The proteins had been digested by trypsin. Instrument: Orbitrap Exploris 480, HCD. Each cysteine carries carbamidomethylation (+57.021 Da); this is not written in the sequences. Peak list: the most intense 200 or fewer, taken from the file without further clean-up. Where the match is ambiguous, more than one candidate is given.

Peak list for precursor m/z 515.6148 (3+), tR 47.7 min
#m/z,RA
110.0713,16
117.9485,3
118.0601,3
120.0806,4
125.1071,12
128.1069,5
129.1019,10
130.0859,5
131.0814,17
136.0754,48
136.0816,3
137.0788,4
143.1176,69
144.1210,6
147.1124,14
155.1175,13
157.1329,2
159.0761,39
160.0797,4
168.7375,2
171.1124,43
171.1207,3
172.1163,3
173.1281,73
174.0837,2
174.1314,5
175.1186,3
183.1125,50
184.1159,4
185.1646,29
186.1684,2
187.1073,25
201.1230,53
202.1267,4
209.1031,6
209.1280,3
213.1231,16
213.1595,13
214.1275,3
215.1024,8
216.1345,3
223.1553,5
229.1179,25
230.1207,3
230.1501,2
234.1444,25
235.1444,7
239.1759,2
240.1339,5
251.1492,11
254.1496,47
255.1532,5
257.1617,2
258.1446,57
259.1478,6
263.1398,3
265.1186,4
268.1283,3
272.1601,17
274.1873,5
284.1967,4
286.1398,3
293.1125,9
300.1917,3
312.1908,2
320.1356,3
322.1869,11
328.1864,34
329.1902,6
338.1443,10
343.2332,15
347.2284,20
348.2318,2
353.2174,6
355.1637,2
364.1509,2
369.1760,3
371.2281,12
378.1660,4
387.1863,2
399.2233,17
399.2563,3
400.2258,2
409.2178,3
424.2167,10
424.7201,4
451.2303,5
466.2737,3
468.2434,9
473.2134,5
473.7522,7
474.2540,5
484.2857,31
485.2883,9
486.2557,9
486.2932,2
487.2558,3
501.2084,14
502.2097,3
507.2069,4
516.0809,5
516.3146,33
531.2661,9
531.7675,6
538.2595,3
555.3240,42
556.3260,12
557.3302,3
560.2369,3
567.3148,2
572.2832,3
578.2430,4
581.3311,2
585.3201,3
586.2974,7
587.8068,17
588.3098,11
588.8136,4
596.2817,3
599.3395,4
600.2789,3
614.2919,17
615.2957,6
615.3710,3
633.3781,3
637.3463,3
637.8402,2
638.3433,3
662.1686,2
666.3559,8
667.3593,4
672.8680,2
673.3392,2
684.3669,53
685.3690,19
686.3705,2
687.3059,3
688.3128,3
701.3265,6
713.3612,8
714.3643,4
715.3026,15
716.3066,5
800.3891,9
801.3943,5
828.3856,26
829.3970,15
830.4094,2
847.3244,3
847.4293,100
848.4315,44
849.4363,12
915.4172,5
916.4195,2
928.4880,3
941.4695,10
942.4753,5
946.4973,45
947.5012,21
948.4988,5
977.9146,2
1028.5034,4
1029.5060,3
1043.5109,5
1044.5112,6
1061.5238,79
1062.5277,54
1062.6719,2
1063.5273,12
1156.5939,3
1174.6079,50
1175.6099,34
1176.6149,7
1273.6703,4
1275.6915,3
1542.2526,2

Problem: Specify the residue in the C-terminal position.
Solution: Residue: lysine (K).

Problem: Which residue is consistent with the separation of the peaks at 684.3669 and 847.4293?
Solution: gap=163.0624; residue=tyrosine (Y); residue mass=163.0633

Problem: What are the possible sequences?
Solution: LSAVLDVYEAHLSK, 99%

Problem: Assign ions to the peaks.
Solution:
y7: 847.4293
y9: 1061.5238
a2: 173.1281
internal AV-CO: 143.1176
internal SAV: 258.1446
y9+i: 1062.5277
b2: 201.1230
y6: 684.3669
b2-H2O: 183.1125
y10: 1174.6079
Imm-Y: 136.0754
b3-H2O: 254.1496
y8: 946.4973
y7+i: 848.4315
internal AV: 171.1124
y5: 555.3240
internal SA: 159.0761
internal VLD: 328.1864
y10+i: 1175.6099
y4: 484.2857
internal VL-CO: 185.1646
internal DV-CO: 187.1073
y2: 234.1444
internal LD: 229.1179
y8+i: 947.5012
y3: 347.2284
y6+i: 685.3690
y10(2+): 587.8068
internal SA-CO: 131.0814
internal AVLD: 399.2233
b3: 272.1601
Imm-H: 110.0713
a4: 343.2332
internal YEAH: 501.2084
y1: 147.1124
internal VL: 213.1595
y5+i: 556.3260
y9+2i: 1063.5273
y7+2i: 849.4363
b4: 371.2281
internal AHL: 322.1869
y10(2+)+i: 588.3098
internal HL: 251.1492
y1-H2O: 129.1019
internal EAH: 338.1443
y7(2+): 424.2167
internal YE: 293.1125
y4+i: 485.2883
y9(2+): 531.2661
internal DV: 215.1024
y6-H2O: 666.3559
internal VY-CO: 235.1444
y10+2i: 1176.6149
y8(2+): 473.7522
internal AV-CO+i: 144.1210
y9(2+)+i: 531.7675
internal AH: 209.1031
b4-H2O: 353.2174
internal SAV+i: 259.1478
y9-H2O+i: 1044.5112
internal VLD+i: 329.1902
y1-NH3: 130.0859
internal EAHL: 451.2303
y8+2i: 948.4988
internal SAV-H2O: 240.1339
b3-H2O+i: 255.1532
y9-H2O: 1043.5109
y8(2+)+i: 474.2540
a2+i: 174.1314
internal HL-CO: 223.1553
y11: 1273.6703
internal AVL: 284.1967
b2-H2O+i: 184.1159
internal SA+i: 160.0797
internal YE-CO: 265.1186
b2+i: 202.1267
y10(2+)+2i: 588.8136
y6-H2O+i: 667.3593
b6: 599.3395
internal DVY: 378.1660
Imm-Y+i: 137.0788
internal DVYE: 507.2069
y7(2+)+i: 424.7201
y10-H2O: 1156.5939
internal EAH-H2O: 320.1356
internal YEAH+i: 502.2097
internal LD+i: 230.1207
y8-H2O: 928.4880
y4-H2O: 466.2737
y2-H2O: 216.1345
internal VY: 263.1398
internal AV+i: 172.1163
y11(2+): 637.3463
y5+2i: 557.3302
internal AHLS: 409.2178
internal AVLD+i: 400.2258
y6+2i: 686.3705
y3+i: 348.2318
internal VL-CO+i: 186.1684
b6-H2O: 581.3311
y4+2i: 486.2932
internal YEA: 364.1509